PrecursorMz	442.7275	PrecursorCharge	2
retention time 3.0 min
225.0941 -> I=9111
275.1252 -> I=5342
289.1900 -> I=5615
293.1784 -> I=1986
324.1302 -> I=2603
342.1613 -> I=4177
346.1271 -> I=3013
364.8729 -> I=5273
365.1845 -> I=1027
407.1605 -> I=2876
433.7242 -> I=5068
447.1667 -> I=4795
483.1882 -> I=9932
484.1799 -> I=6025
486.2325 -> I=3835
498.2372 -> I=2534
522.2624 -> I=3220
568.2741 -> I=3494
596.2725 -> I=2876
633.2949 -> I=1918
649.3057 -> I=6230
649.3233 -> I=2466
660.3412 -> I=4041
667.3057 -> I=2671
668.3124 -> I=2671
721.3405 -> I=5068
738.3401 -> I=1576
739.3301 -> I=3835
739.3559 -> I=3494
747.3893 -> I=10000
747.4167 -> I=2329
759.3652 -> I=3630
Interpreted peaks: 225.09 = b2; 289.19 = y3; 346.13 = SEE internal; 433.72 = prec-H2O^2+; 483.19 = b4; 568.27 = a5; 596.27 = b5; 649.31 = b6-H2O; 667.31 = b6; 738.34 = b7; 747.39 = y7
Best candidate: HSEELAAK
Assignment confidence: near certain, 99%
Formula: C37H61N11O14 | Calculated monoisotopic mass: 883.4399 Da | Error: +0.6 ppm | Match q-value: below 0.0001 | Organism: Brucella abortus

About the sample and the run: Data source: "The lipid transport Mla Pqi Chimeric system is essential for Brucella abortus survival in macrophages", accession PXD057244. Species: Brucella abortus. Recorded for this sample: material: cell lysate; extract: Strep-tag affinity pull-down of MpcA (MagStrep XT beads). Proteins were cut into peptides with trypsin. These spectra were measured on timsTOF Pro.